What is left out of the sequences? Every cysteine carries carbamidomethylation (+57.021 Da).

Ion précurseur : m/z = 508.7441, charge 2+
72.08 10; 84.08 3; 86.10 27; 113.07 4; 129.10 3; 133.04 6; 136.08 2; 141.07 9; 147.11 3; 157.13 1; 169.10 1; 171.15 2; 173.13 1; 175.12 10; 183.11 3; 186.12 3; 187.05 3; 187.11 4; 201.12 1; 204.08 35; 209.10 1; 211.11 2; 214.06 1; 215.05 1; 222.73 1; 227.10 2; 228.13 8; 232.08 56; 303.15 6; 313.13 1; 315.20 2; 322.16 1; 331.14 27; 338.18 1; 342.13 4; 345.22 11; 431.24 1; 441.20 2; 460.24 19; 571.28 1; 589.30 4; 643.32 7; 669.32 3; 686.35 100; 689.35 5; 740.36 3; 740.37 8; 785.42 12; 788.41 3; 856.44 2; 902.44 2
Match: CAVPEDVAR, probability 0.99
Modifications: only the fixed ones
Calculated mass: 1015.4757 Da
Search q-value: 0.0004
Neutral mass: 1015.474 Da
Peak assignments: 175.12 [y1]; 345.22 [y3]; 589.30 [y5]; 686.35 [y6]; 785.42 [y7]; 232.08 [b2]; 331.14 [b3]; 669.32 [y6-17]; 214.06 [b2-18]; 313.13 [b3-18]; 133.04 [a1]; 204.08 [a2]; 303.15 [a3]; 227.10 [int. PE]; 342.13 [int. PED]; 441.20 [int. VPED]; 72.08 [immonium V]

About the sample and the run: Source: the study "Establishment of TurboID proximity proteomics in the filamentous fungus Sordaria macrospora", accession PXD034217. The sample is from Sordaria macrospora. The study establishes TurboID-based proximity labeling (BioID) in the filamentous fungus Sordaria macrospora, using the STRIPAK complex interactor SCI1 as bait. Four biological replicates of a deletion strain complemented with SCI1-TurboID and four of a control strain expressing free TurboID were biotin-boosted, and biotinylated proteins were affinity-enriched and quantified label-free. Experimental condition: material: mycelium; medium: Sordaria Westergaard's medium with 50 nM biotin and 40 mg/L arginine; time: 4 days growth; treatment: biotin boost 10 µM, 30 min; extract: biotin affinity purification (Strep-Tactin). Enzyme: trypsin. The instrument in this experiment was Q Exactive HF. The peak lists were processed by MaxQuant, which moves fragments of known charge to their 1+ m/z.